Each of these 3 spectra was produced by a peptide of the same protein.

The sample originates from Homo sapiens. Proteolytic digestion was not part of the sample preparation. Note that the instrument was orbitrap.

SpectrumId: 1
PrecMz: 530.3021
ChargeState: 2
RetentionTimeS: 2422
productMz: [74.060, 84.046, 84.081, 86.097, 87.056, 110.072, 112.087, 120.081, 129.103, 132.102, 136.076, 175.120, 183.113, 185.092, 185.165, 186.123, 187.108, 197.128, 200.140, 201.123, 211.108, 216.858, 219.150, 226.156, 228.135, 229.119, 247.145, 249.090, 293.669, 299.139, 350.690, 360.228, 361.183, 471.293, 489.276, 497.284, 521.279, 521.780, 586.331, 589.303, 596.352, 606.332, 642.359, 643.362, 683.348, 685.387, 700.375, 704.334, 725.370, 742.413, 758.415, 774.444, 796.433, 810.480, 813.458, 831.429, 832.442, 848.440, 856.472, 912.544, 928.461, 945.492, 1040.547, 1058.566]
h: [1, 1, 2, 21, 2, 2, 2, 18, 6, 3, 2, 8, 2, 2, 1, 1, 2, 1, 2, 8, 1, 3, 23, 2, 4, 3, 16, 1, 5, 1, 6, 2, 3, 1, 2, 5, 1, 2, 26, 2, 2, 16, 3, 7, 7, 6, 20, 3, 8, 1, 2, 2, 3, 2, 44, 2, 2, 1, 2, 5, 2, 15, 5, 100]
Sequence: FVINPKGER (99%)
Peak labels:
- 175.120: y1
- 361.183: y3
- 489.276: y4
- 586.331: y5
- 293.669: y5²⁺
- 700.375: y6
- 350.690: y6²⁺
- 813.458: y7
- 247.145: b2
- 360.228: b3
- 683.348: y6-NH3
- 796.433: y7-NH3
- 219.150: a2
- 186.123: internal KG
- 200.140: internal IN-CO
- 226.156: internal PK
- 228.135: internal IN
- 84.046: imm. E-H2O
- 84.081: imm. K-NH3
- 86.097: imm. L/I
- 87.056: imm. N
- 112.087: imm. R-NH3
- 120.081: imm. F

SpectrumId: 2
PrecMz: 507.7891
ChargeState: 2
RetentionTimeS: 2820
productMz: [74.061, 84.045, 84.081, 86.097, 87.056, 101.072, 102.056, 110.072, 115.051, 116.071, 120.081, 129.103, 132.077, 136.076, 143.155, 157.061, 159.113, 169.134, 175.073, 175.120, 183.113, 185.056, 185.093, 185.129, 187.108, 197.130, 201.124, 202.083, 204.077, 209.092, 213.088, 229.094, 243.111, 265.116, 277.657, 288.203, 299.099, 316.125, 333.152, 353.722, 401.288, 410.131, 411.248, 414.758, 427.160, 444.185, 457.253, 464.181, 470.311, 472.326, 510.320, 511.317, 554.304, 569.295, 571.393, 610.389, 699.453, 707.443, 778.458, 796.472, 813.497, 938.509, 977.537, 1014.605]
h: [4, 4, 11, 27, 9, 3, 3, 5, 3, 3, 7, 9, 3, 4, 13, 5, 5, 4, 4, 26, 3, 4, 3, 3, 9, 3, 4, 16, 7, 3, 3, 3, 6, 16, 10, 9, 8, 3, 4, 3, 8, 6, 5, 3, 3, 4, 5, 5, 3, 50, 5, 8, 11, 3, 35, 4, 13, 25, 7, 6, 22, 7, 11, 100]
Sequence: SNNQVAILR (99%)
Peak labels:
- 175.120: y1
- 288.203: y2
- 401.288: y3
- 472.326: y4
- 571.393: y5
- 699.453: y6
- 813.497: y7
- 202.083: b2
- 316.125: b3
- 444.185: b4
- 796.472: y7-NH3
- 185.056: b2-NH3
- 299.099: b3-NH3
- 427.160: b4-NH3
- 84.045: imm. Q-NH3
- 86.097: imm. L/I
- 87.056: imm. N
- 101.072: imm. Q

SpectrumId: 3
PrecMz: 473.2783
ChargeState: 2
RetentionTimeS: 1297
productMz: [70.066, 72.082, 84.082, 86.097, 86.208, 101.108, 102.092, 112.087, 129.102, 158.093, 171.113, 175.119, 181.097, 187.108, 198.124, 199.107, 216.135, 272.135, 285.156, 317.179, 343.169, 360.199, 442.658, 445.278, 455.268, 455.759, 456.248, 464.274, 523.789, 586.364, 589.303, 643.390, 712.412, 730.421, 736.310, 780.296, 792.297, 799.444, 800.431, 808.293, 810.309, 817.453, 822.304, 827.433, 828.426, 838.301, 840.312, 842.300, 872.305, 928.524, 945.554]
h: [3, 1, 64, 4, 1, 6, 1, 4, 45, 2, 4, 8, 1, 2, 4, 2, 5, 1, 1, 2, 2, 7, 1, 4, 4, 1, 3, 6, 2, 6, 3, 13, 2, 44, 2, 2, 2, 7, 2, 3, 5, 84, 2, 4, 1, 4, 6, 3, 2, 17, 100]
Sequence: KSSGIIANR (99%)
Peak labels:
- 175.119: y1
- 360.199: y3
- 643.390: y6
- 730.421: y7
- 817.453: y8
- 216.135: b2
- 158.093: y1-NH3
- 272.135: y2-NH3
- 343.169: y3-NH3
- 712.412: y7-H2O
- 799.444: y8-H2O
- 800.431: y8-NH3
- 198.124: b2-H2O
- 199.107: b2-NH3
- 285.156: b3-H2O
- 456.248: b5-NH3
- 101.108: a1
- 464.274: parent-H2O²⁺
- 945.554: parent
- 171.113: internal GI
- 84.082: imm. K-NH3
- 86.097: imm. L/I
- 112.087: imm. R-NH3

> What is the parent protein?
Adenylate cyclase type 2 (ADCY2, Q08462).

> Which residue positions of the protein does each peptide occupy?
FVINPKGER (462-470), KSSGIIANR (667-675), SNNQVAILR (722-730).

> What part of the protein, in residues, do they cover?
Of the 1091 residues in the protein, the peptides cover 27, or 2%.